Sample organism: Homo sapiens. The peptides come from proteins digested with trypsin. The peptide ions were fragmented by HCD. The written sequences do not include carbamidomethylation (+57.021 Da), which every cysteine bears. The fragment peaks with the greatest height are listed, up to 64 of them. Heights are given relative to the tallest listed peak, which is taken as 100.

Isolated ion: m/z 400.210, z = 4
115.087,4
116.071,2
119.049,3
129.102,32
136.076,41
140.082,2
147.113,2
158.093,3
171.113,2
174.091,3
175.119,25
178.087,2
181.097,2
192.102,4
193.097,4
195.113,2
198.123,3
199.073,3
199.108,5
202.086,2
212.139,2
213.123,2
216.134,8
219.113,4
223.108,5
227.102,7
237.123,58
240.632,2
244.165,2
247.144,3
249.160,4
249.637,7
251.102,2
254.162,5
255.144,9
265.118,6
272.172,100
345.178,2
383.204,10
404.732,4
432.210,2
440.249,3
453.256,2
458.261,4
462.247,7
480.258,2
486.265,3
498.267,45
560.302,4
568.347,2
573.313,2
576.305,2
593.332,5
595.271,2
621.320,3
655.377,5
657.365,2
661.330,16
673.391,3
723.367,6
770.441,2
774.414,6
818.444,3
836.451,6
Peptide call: TYSKSEKIYPEPR (99%)
Modified residues: none
Formula: C72H112N18O23
Calculated mass: 1596.8148 Da
Bond coverage: 6 of 12
Protein's organism: Homo sapiens
Explained peaks:
115.087,4 (?)
116.071,2 (?)
119.049,3 (?)
129.102,32 (?)
136.076,41 (immonium Y)
140.082,2 (?)
147.113,2 (?)
158.093,3 (y1-17)
171.113,2 (?)
174.091,3 (?)
175.119,25 (y1)
178.087,2 (?)
181.097,2 (?)
192.102,4 (?)
193.097,4 (?)
195.113,2 (?)
198.123,3 (int SK-18)
199.073,3 (?)
199.108,5 (int PE-28)
202.086,2 (?)
212.139,2 (?)
213.123,2 (?)
216.134,8 (int SK)
219.113,4 (?)
223.108,5 (int YS-28)
227.102,7 (int PE)
237.123,58 (a2)
240.632,2 (y4-18(2+))
244.165,2 (?)
247.144,3 (?)
249.160,4 (?)
249.637,7 (y4(2+))
251.102,2 (int YS)
254.162,5 (y2-18)
255.144,9 (y2-17)
265.118,6 (b2)
272.172,100 (y2)
345.178,2 (int KSE)
383.204,10 (y3-18)
404.732,4 (?)
432.210,2 (int SKSE)
440.249,3 (?)
453.256,2 (?)
458.261,4 (int SEKI)
462.247,7 (?)
480.258,2 (y4-18)
486.265,3 (?)
498.267,45 (y4)
560.302,4 (?)
568.347,2 (?)
573.313,2 (?)
576.305,2 (?)
593.332,5 (?)
595.271,2 (?)
621.320,3 (?)
655.377,5 (?)
657.365,2 (?)
661.330,16 (y5)
673.391,3 (?)
723.367,6 (?)
770.441,2 (?)
774.414,6 (y6)
818.444,3 (?)
836.451,6 (?)